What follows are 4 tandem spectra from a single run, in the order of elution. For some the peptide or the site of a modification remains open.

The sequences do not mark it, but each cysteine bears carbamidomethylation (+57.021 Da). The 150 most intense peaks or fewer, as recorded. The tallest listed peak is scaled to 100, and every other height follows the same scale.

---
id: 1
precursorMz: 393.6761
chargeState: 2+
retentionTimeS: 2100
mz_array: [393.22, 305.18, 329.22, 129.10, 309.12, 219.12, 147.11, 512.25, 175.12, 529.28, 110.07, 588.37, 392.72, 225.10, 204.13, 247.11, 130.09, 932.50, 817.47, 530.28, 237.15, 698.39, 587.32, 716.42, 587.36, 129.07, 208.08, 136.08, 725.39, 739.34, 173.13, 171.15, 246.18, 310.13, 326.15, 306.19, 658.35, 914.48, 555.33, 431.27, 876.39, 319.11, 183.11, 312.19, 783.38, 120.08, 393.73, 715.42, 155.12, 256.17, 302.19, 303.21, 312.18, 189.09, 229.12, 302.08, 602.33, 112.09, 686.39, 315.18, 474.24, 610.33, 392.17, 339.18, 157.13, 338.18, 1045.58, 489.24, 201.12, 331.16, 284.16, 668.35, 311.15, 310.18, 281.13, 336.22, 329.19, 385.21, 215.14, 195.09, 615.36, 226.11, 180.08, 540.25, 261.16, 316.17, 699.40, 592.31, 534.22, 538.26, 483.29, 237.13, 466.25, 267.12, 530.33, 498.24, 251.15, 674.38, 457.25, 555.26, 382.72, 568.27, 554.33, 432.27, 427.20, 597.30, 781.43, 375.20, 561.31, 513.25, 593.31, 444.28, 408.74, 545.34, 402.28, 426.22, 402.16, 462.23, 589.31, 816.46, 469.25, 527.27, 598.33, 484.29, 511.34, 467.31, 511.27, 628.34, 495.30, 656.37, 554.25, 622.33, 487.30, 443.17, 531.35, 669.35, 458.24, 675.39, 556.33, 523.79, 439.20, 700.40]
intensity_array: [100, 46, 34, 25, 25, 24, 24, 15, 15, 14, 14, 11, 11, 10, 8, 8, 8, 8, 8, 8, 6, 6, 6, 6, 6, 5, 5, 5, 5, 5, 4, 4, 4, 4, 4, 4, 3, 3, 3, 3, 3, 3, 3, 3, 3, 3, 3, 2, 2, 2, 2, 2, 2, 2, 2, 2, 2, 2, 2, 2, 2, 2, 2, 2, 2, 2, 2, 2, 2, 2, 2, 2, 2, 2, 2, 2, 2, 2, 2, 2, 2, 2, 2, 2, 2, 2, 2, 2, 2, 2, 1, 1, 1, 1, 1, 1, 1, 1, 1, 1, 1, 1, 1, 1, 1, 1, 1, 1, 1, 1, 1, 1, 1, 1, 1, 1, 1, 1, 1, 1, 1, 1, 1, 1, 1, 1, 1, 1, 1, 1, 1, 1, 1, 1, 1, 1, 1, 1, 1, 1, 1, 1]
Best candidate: no confident match

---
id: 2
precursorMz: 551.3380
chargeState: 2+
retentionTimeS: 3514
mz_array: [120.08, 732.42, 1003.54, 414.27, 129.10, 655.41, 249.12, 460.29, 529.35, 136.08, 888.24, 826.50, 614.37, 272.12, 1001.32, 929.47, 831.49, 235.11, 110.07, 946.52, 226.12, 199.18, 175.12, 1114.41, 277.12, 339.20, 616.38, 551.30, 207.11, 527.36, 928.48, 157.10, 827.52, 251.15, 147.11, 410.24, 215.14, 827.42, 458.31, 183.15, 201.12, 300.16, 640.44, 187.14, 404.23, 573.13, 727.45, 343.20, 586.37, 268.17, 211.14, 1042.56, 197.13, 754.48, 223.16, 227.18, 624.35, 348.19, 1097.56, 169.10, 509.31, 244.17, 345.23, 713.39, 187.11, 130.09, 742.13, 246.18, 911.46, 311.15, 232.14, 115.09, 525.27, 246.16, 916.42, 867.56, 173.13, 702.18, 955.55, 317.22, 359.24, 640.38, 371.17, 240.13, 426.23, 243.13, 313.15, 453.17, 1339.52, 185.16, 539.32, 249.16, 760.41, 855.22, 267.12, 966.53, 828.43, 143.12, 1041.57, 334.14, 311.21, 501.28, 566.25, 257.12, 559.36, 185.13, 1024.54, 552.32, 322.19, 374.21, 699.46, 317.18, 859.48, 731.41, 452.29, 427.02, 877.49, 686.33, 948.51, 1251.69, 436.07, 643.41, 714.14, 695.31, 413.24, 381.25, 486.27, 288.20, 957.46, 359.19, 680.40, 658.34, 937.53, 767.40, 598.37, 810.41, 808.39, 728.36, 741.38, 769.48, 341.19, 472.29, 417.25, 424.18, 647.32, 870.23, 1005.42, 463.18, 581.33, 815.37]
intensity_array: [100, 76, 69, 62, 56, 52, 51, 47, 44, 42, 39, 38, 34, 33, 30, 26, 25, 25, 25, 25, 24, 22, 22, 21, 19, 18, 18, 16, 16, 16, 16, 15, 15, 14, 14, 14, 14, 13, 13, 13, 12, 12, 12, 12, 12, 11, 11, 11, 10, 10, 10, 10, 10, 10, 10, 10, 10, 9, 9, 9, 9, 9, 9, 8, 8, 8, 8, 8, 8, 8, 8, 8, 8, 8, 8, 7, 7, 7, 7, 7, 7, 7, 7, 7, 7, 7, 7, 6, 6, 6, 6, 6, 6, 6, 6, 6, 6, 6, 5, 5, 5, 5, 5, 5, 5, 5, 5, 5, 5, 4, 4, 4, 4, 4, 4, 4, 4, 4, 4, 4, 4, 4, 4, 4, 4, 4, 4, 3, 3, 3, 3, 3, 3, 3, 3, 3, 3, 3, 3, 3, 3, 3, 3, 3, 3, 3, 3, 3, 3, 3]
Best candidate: YAIVPAAVAVK, strong, 85%
Chemical formula: C53H88N12O13
Ion assignments: 129.10: y1-H2O, 130.09: y1-NH3, 136.08: imm. Y, 147.11: y1, 207.11: a2, 235.11: b2, 244.17: y5 2+, 246.18: y2, 317.22: y3, 348.19: b3, 655.41: y7, 754.48: y8, 867.56: y9
Likely co-fragmented peptide: FEGEILPAVK (2+), giving 277.12: b2, 334.14: b3, 414.27: y4, 463.18: b4, 527.36: y5, 640.44: y6, 769.48: y7, 826.50: y8, 955.55: y9

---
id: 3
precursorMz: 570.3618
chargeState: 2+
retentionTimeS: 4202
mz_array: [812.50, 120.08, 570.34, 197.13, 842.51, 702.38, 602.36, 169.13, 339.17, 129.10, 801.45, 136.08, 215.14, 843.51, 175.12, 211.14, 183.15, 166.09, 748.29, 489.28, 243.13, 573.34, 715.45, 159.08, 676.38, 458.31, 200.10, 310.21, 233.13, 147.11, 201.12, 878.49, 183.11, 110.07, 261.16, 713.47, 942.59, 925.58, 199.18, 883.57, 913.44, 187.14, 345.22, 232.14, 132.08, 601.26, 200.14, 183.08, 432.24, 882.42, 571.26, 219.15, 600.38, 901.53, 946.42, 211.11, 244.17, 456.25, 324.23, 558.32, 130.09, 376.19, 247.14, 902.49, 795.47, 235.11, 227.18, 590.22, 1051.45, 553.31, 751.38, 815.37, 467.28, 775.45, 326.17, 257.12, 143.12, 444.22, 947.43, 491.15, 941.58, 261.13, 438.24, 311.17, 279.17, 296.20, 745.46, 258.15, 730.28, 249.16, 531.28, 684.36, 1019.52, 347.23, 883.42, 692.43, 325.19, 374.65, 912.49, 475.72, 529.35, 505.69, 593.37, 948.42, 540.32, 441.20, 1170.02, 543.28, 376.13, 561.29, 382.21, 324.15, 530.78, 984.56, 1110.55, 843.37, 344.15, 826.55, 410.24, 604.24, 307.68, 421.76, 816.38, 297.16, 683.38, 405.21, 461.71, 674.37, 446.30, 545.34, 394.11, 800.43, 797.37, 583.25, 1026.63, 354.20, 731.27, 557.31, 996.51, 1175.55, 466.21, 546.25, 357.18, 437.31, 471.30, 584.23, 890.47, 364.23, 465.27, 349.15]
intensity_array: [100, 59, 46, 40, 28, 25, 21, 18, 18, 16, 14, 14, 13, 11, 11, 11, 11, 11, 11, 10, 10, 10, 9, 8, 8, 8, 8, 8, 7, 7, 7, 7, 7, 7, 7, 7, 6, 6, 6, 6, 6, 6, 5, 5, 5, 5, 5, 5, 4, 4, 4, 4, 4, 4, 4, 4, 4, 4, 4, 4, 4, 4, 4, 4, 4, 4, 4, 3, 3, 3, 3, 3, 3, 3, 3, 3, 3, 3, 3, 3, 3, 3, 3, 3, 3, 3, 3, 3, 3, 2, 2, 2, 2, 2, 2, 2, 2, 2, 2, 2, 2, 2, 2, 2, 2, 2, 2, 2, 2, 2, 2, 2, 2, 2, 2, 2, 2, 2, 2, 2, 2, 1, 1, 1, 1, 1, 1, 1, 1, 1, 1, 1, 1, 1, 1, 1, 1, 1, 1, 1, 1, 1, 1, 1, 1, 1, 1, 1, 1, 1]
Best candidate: LTIPLILSNR, very strong, 99%
Chemical formula: C52H94N14O14
Ion assignments: 175.12: y1, 187.14: a2, 197.13: b2-H2O, 215.14: b2, 310.21: b3-H2O, 324.23: int(IPL), 376.19: y3, 437.31: int(IPLI), 489.28: y4, 602.36: y5, 715.45: y6, 795.47: y7-NH3, 812.50: y7, 925.58: y8, 1026.63: y9

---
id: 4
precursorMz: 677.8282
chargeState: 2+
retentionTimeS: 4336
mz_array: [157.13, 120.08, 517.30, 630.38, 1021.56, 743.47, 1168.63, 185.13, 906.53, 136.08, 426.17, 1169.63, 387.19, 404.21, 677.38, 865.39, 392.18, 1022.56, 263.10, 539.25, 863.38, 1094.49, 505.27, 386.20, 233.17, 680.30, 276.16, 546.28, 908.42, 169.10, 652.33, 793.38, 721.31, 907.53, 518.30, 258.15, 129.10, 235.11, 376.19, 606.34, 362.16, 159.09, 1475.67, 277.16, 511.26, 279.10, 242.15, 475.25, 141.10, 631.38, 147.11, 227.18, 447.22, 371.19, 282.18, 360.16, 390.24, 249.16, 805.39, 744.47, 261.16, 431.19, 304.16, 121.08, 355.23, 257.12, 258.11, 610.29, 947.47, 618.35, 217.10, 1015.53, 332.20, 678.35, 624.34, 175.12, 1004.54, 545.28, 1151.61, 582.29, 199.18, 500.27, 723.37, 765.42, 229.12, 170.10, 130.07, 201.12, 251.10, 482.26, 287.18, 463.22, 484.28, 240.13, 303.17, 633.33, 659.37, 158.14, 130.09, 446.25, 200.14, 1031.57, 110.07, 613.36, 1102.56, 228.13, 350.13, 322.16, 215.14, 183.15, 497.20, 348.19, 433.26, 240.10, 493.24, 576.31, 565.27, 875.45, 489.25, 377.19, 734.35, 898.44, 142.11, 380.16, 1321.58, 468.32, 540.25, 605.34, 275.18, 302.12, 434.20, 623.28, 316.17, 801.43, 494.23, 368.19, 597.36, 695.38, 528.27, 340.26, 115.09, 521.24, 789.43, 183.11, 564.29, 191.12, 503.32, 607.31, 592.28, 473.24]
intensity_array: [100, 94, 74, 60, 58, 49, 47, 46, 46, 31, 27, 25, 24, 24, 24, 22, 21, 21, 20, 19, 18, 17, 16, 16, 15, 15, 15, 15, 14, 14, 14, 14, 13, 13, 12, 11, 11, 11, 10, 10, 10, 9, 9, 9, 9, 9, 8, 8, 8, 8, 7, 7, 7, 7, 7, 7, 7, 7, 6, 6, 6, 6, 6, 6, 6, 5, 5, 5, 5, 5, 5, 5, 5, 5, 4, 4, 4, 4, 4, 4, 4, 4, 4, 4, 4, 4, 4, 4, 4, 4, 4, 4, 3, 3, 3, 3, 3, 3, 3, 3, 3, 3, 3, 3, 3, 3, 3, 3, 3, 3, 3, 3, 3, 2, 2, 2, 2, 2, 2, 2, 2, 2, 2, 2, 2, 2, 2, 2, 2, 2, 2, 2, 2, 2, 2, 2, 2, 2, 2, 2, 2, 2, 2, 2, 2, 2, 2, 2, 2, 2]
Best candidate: unassigned
Seems to contain ions of: ALFDYLILQEK (2+), giving 147.11: y1, 185.13: b2, 276.16: y2, 332.20: b3, 404.21: y3, 447.22: b4, 517.30: y4, 610.29: b5, 630.38: y5, 723.37: b6, 743.47: y6, 906.53: y7, 1021.56: y8, 1168.63: y9

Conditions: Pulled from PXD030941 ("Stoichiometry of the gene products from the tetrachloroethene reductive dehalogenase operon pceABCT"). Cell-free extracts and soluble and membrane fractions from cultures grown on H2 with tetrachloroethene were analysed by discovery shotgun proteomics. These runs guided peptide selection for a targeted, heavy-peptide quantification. The proteins underwent trypsin digestion. Measurements were performed with Orbitrap Exploris 480 as the instrument.